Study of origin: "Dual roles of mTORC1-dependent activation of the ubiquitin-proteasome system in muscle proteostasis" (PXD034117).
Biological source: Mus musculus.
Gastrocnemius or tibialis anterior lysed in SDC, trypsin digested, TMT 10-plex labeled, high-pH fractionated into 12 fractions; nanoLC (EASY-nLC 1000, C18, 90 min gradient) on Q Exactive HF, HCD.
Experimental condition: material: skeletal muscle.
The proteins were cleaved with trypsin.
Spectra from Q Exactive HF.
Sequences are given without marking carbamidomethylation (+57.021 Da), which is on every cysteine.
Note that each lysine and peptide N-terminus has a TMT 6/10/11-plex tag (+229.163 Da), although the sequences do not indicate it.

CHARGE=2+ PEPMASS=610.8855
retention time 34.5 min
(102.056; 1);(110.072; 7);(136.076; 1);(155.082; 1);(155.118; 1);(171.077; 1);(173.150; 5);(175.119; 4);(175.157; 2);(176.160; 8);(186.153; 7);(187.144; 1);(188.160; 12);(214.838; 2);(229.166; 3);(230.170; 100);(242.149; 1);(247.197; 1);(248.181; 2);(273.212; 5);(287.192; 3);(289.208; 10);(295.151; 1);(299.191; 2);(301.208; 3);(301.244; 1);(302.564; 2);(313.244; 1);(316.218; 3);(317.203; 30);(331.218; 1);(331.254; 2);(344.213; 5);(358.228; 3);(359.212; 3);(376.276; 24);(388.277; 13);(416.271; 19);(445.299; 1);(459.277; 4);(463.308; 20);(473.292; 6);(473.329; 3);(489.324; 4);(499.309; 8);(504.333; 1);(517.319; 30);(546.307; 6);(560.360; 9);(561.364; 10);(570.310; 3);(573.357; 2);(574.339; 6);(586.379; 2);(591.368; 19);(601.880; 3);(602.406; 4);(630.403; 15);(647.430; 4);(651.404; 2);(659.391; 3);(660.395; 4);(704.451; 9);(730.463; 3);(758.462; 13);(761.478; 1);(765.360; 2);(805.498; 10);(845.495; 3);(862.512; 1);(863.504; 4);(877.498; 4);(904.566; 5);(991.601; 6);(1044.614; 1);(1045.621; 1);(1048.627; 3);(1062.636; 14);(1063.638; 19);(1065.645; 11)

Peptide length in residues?
Residues: 7.

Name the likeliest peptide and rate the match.
* SVTIQSK (99%)

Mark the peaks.
intact tag: 230.170
int. IQ: 242.149
a1: 289.208
b1: 317.203
y4-NH3^2+: 344.213
y1: 376.276
a2: 388.277
b2: 416.271
y2-H2O: 445.299
y2: 463.308
a3: 489.324
b3-H2O: 499.309
b3: 517.319
y3-H2O: 573.357
y3-NH3: 574.339
y3: 591.368
p-H2O^2+: 601.880
a4: 602.406
b4: 630.403
y4: 704.451
a5: 730.463
b5: 758.462
y5: 805.498
b6: 845.495
y6: 904.566

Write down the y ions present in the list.
y1, y2, y3, y4, y5 and y6.

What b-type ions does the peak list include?
b1, b2, b3, b4, b5 and b6.

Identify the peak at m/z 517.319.
Peak m/z 517.319 -> b3: the first 3 residues (SVT), charge 1+.